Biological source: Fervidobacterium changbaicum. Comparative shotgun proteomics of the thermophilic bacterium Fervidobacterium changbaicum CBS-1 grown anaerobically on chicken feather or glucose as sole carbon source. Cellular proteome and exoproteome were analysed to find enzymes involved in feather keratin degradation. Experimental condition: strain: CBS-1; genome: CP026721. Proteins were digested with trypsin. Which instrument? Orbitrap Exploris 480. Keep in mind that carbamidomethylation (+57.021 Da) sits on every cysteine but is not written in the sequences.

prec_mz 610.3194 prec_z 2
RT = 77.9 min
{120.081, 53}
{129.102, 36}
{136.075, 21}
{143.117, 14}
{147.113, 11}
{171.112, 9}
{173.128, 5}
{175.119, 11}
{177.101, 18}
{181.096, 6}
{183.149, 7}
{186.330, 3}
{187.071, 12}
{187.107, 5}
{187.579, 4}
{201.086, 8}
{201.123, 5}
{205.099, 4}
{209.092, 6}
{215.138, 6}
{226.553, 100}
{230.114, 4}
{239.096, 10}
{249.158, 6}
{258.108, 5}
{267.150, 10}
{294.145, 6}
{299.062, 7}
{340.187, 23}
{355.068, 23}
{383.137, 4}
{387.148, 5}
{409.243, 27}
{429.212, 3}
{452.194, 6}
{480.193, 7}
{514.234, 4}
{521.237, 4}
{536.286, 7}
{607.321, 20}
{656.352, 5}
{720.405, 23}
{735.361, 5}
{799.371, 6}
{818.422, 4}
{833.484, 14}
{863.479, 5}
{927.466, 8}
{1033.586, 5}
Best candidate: ADAELIAFVDR, high, 99%
Monoisotopic mass: 1218.6245 Da
Error: -0.2 ppm
Matched intensity: 26%
Cleavages seen: 7 of 10
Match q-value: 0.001
Species: Fervidobacterium changbaicum
Precursor neutral mass: 1218.624 Da
Order not fixed by the main ion series: A1-D2, F8-D10
Matched peaks: immonium F 120.081, y6 720.405, y5 607.321, y7 833.484, b2 187.071, y1 175.119, y4 536.286, b4 387.148, b3 258.108, a3 230.114